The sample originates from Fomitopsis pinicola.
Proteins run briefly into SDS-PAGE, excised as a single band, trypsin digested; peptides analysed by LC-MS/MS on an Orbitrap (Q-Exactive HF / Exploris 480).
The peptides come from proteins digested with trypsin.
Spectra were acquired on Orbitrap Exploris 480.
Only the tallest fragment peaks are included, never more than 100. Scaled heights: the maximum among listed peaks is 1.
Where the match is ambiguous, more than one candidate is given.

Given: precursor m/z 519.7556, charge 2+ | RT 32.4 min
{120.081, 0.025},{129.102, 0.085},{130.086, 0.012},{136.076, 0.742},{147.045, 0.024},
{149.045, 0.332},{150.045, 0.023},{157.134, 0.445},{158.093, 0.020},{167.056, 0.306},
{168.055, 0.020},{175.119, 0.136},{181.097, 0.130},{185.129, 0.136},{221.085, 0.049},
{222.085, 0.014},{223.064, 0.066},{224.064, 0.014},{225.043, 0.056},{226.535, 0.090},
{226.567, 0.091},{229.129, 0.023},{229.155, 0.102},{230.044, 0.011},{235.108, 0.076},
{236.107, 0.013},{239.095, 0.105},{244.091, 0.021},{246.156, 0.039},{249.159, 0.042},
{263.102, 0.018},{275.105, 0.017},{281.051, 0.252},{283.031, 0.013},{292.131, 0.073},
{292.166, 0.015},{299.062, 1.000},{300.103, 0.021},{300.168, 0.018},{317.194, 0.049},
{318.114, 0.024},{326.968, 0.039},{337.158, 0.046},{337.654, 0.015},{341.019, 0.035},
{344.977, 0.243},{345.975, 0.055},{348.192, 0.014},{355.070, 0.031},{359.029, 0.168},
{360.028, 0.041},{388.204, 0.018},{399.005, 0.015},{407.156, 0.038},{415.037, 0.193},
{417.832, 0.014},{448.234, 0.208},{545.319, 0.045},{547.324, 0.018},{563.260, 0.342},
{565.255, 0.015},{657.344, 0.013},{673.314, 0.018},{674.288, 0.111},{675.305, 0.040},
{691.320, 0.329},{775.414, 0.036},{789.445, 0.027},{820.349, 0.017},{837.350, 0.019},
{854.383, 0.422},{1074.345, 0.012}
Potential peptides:
  ALYQDMAAR 0.99
Modifications: none; Molecular formula: C44H71N13O14S; Calculated monoisotopic mass: 1037.4964 Da; Precursor error: +0.2 ppm; Intensity explained: 45%; Backbone bonds with an ion: 7 of 8; Order taken from the database: A1-L2
Peak labels: imm Y (136.076) | a2 (157.134) | y1-NH3 (158.093) | y1 (175.119) | b2 (185.129) | y2-NH3 (229.129) | QD internal (244.091) | y2 (246.156) | YQ internal (292.131) | y3-NH3 (300.168) | y3 (317.194) | DMA internal (318.114) | y6-H2O++ (337.158) | y6-NH3++ (337.654) | b3 (348.192) | YQD internal (407.156) | y4 (448.234) | y5 (563.260) | y6-H2O (673.314) | y6-NH3 (674.288) | y6 (691.320) | y7-NH3 (837.350) | y7 (854.383)